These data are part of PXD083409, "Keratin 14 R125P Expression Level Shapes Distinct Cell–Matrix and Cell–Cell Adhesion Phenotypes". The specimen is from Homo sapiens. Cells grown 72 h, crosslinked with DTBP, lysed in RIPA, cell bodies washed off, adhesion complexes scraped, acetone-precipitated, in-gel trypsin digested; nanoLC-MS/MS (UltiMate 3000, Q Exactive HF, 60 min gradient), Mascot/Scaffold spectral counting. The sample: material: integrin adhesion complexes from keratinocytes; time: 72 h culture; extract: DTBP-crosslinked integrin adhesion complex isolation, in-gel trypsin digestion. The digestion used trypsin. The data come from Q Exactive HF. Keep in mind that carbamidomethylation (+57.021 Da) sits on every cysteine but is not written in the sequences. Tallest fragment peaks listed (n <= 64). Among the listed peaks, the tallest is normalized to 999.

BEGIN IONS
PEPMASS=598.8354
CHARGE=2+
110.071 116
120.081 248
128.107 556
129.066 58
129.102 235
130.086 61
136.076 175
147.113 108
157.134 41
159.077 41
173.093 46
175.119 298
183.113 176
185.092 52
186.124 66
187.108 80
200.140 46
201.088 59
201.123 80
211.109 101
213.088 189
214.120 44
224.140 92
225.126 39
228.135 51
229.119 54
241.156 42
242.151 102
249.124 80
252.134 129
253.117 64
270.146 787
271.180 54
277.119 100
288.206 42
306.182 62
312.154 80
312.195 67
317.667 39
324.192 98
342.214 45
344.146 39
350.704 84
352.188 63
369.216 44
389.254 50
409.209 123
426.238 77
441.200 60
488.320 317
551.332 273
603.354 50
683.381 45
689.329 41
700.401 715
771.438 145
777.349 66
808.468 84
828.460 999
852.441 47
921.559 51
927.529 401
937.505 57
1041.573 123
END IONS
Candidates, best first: {"[+42.0106]-LNVGAPDVTLR": "75%"}
Measured neutral mass: 1195.656 Da
Annotation: 175.119: y1 | 288.206: y2 | 389.254: y3 | 488.320: y4 | 603.354: y5 | 700.401: y6 | 350.704: y6 2+ | 771.438: y7 | 828.460: y8 | 927.529: y9 | 1041.573: y10 | 270.146: b2 | 369.216: b3 | 426.238: b4 | 271.180: y2-NH3 | 683.381: y6-NH3 | 252.134: b2-H2O | 253.117: b2-NH3 | 352.188: b3-NH3 | 409.209: b4-NH3 | 128.107: a1 | 242.151: a2 | 129.066: internal GA | 183.113: internal VT-H2O | 185.092: internal PD-CO | 186.124: internal NV-CO | 201.123: internal VT | 213.088: internal PD | 214.120: internal NV | 228.135: internal VGA | 312.154: internal PDV